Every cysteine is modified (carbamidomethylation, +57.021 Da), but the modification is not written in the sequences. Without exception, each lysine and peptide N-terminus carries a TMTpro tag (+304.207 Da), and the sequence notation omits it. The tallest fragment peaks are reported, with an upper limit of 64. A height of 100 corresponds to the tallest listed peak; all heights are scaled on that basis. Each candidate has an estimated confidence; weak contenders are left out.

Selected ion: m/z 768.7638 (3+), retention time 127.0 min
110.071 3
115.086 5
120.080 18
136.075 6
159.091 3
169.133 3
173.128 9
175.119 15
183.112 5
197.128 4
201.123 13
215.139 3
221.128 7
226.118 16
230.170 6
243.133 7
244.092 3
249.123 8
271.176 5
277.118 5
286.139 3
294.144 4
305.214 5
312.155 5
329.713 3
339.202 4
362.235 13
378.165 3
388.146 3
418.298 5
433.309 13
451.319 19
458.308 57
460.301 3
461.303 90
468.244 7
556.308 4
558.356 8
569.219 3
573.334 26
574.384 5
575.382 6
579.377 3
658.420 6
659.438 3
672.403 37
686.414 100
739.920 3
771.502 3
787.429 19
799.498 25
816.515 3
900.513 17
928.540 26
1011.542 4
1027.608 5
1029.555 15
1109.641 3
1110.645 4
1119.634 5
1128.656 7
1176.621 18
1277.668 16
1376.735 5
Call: GVPQIEVTFEIDVN(deam)GILR, probability 50%; GVPQIEVTFEIDVN(deam)GIIR, probability 50%
These differ only by I and L, which have the same mass.
Assigned peaks for the leading candidate:
110.071 3 ?
115.086 5 ?
120.080 18 imm. F
136.075 6 ?
159.091 3 ?
169.133 3 int VP-CO
173.128 9 int VT-CO
175.119 15 y1
183.112 5 int VT-H2O
197.128 4 int VP
201.123 13 int VT
215.139 3 int IE-CO
221.128 7 int TF-CO
226.118 16 int PQ
230.170 6 ?
243.133 7 int IE
244.092 3 ?
249.123 8 int TF
271.176 5 y2-NH3
277.118 5 int FE
286.139 3 int N(deam)GI
294.144 4 ?
305.214 5 cleaved tag
312.155 5 ?
329.713 3 ?
339.202 4 int PQI
362.235 13 b1
378.165 3 int TFE
388.146 3 ?
418.298 5 ?
433.309 13 a2
451.319 19 ?
458.308 57 y4
460.301 3 ?
461.303 90 b2
468.244 7 int PQIE
556.308 4 y5-NH3
558.356 8 b3
569.219 3 ?
573.334 26 y5
574.384 5 ?
575.382 6 ?
579.377 3 ?
658.420 6 a4
659.438 3 ?
672.403 37 y6
686.414 100 b4
739.920 3 ?
771.502 3 a5
787.429 19 y7
799.498 25 b5
816.515 3 ?
900.513 17 y8
928.540 26 b6
1011.542 4 y9-H2O
1027.608 5 b7
1029.555 15 y9
1109.641 3 ?
1110.645 4 b8-H2O
1119.634 5 ?
1128.656 7 b8
1176.621 18 y10
1277.668 16 y11
1376.735 5 y12

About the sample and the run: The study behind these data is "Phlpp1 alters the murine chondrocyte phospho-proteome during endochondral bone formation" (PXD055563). organism=Mus musculus. Sample details: material: chondrocytes; extract: total protein (unenriched); fraction: 02. Digestion enzyme: trypsin. The mass spectrometer used for acquisition was Orbitrap Fusion Lumos.